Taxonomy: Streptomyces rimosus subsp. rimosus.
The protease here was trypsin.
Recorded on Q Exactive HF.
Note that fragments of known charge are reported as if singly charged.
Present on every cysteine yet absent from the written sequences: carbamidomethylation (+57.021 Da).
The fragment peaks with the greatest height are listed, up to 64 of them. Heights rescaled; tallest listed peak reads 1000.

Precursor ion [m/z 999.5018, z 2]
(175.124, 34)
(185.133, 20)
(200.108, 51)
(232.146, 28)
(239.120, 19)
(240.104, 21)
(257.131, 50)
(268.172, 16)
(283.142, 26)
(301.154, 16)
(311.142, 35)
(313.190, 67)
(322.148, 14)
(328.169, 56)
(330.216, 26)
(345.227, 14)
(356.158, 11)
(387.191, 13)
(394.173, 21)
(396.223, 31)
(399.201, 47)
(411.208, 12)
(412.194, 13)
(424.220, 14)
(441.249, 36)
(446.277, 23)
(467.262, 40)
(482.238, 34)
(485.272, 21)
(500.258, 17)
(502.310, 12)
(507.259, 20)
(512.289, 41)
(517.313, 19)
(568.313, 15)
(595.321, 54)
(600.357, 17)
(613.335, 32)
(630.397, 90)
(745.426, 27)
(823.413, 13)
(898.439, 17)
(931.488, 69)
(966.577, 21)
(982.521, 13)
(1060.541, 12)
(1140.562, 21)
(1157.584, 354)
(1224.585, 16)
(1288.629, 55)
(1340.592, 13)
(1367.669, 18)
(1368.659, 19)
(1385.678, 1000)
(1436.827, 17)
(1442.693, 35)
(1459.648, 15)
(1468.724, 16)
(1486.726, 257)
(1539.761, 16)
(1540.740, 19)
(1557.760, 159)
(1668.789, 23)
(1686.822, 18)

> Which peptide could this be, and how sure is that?
IAQQATPMPEGEDLATLGR (prob. 99%)

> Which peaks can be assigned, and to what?
y1 (175.124) | b2 (185.133) | y2 (232.146) | QAT-H2O internal (283.142) | QAT internal (301.154) | b3 (313.190) | y3 (345.227) | AQQA internal (399.201) | b4-NH3 (424.220) | b4 (441.249) | y4 (446.277) | b5 (512.289) | y5 (517.313) | b6-H2O (595.321) | b6 (613.335) | y6 (630.397) | y7 (745.426) | b8-H2O (823.413) | y17-H2O 2+ (898.439) | y9 (931.488) | y10 (1060.541) | y11-NH3 (1140.562) | y11 (1157.584) | y12 (1288.629) | y13-H2O (1367.669) | y13-NH3 (1368.659) | y13 (1385.678) | y14-H2O (1468.724) | y14 (1486.726) | y15-H2O (1539.761) | y15-NH3 (1540.740) | y15 (1557.760) | y16-NH3 (1668.789)

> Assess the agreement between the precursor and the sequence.
The error is +0.1 ppm relative to the theoretical m/z of 999.5017.